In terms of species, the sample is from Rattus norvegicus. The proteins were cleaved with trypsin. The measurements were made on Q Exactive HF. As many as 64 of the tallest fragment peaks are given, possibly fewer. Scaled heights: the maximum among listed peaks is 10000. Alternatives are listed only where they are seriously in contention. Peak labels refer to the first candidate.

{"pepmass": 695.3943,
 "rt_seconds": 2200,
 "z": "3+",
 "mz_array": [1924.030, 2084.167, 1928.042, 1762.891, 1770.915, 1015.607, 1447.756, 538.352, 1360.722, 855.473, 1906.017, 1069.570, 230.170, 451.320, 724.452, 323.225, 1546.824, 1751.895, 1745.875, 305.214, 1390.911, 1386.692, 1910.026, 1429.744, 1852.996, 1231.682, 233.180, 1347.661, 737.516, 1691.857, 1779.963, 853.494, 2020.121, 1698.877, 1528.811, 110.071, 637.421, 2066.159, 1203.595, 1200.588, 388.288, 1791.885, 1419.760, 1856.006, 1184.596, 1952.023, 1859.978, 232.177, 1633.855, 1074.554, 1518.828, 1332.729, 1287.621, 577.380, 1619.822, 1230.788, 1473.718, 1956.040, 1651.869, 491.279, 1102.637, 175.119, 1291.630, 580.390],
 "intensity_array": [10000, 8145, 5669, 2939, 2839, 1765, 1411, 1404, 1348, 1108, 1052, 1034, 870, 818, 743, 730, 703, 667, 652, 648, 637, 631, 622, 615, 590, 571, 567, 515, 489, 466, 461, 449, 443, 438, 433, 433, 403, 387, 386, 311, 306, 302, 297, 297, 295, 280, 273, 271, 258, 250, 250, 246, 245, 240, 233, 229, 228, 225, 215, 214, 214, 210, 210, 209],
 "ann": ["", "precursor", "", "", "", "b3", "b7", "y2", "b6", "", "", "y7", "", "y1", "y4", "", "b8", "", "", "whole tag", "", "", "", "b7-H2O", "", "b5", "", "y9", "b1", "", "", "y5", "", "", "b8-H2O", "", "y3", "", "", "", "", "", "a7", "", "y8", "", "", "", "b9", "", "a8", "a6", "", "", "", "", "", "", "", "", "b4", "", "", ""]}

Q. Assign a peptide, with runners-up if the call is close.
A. [TMTpro]-K[TMTpro]YDSEESVSK[TMTpro]
Estimated probability: 99%

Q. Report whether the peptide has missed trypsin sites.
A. The enzyme failed to cut after K1, giving a count of 1.

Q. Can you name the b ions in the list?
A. b1, b3, b4, b5, b6, b7, b8 and b9.

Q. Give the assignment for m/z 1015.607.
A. The peak at m/z 1015.607 comes from b3, that is, the first 3 residues (KYD), charge 1+.

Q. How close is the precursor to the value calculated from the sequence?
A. Calculation gives m/z 695.3946, hence an error of -0.4 ppm.